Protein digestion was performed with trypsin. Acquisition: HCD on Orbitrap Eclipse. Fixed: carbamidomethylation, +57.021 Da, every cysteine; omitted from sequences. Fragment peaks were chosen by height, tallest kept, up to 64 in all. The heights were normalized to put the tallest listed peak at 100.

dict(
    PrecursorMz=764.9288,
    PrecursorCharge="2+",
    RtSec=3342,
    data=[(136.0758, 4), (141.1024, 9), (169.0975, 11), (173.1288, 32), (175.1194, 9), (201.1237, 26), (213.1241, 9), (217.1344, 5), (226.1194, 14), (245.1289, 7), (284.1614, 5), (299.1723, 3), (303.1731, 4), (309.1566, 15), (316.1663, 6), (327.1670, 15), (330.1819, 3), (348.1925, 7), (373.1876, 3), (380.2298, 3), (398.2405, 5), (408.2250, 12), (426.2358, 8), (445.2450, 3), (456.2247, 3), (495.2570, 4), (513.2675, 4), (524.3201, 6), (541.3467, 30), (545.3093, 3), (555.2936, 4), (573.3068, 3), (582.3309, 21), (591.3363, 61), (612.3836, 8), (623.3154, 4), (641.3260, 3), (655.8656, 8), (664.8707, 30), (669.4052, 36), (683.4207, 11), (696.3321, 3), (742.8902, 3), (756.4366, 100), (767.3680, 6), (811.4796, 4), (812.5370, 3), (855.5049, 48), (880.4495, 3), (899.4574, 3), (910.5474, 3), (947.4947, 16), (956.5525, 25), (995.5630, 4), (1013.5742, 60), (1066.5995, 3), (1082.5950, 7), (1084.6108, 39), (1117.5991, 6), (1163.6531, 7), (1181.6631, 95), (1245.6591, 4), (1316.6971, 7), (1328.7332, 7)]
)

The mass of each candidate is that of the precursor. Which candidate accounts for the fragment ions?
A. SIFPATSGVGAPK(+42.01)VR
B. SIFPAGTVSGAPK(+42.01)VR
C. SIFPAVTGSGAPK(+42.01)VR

Option B. Matching b and y ions: 13 for A, 17 for B and 14 for C.

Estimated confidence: secure
Assignments:
- 141.1024: internal PA-CO
- 169.0975: internal PA
- 173.1288: a2
- 175.1194: y1
- 201.1237: b2
- 217.1344: internal FP-CO
- 226.1194: internal PAG
- 245.1289: internal FP
- 316.1663: internal FPA
- 327.1670: internal PAGT
- 330.1819: b3-H2O
- 348.1925: b3
- 373.1876: internal FPAG
- 426.2358: internal PAGTV
- 445.2450: b4
- 513.2675: internal PAGTVS
- 524.3201: y4-NH3
- 541.3467: y4
- 545.3093: a6
- 555.2936: b6-H2O
- 573.3068: b6
- 582.3309: y12-H2O++
- 591.3363: y12++
- 612.3836: y5
- 655.8656: y13-H2O++
- 664.8707: y13++
- 669.4052: y6
- 756.4366: y7
- 855.5049: y8
- 899.4574: b10-H2O
- 956.5525: y9
- 995.5630: y10-H2O
- 1013.5742: y10
- 1066.5995: y11-H2O
- 1084.6108: y11
- 1163.6531: y12-H2O
- 1181.6631: y12
- 1328.7332: y13